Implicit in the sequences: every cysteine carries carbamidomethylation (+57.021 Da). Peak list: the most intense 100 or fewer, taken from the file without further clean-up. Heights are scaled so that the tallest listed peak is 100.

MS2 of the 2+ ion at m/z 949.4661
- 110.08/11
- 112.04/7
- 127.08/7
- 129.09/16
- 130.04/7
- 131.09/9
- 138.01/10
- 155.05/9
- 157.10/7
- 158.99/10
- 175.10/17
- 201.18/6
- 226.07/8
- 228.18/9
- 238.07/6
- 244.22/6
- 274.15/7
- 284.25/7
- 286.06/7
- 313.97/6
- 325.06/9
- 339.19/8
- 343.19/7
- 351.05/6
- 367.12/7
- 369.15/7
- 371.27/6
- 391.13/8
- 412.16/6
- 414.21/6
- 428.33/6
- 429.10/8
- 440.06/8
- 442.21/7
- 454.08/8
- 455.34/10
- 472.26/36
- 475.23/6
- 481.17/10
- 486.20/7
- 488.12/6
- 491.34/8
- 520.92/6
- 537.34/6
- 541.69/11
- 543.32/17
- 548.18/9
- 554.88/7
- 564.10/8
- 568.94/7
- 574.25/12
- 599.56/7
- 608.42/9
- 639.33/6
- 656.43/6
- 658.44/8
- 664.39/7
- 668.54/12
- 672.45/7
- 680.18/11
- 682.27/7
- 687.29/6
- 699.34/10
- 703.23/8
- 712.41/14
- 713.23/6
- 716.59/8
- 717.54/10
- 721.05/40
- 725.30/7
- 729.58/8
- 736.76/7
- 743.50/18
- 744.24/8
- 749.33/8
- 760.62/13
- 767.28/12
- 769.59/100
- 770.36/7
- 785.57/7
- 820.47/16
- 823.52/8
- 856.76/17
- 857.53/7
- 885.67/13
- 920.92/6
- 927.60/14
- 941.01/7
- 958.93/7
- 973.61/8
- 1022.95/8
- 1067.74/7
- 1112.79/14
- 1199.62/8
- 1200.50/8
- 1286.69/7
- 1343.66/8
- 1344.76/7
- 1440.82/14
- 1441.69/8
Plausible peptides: {"SADSPPGSSGQALSLAPAER": 0.99}
Chemical formula: C78H128N24O31; Matched intensity: 40%; Cleavages seen: 14 of 19; Protein: Sine oculis-binding protein homolog (Sobp, Q0P5V2); Position in protein: 594-613; Taxon: Mus musculus; Measured neutral mass: 1896.918 Da; Residues whose order the peaks leave open: S1-A2, G10-Q11, A12-L13, P17-E19
What each peak is:
175.10: y1 +R
472.26: y4 +PAE
543.32: y5 +A
656.43: y6 +L
743.50: y7 +S
927.60: y9 +AL
1112.79: y11 +GQ
1199.62: y12 +S
1286.69: y13 +S
1343.66: y14 +G
672.45: y14(2+)
1440.82: y15 +P
721.05: y15(2+)
769.59: y16(2+) +P
158.99: b2 +SA
274.15: b3 +D
699.34: b8
157.10: y1-H2O
455.34: y4-NH3
639.33: y6-NH3
760.62: y16-H2O(2+)
343.19: b4-H2O
537.34: b6-H2O
131.09: a2
1344.76: y14+i
1441.69: y15+i

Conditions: Species: Mus musculus. The peptides result from digestion with trypsin. Low-resolution MS/MS; allow 0.5 m/z on fragment masses.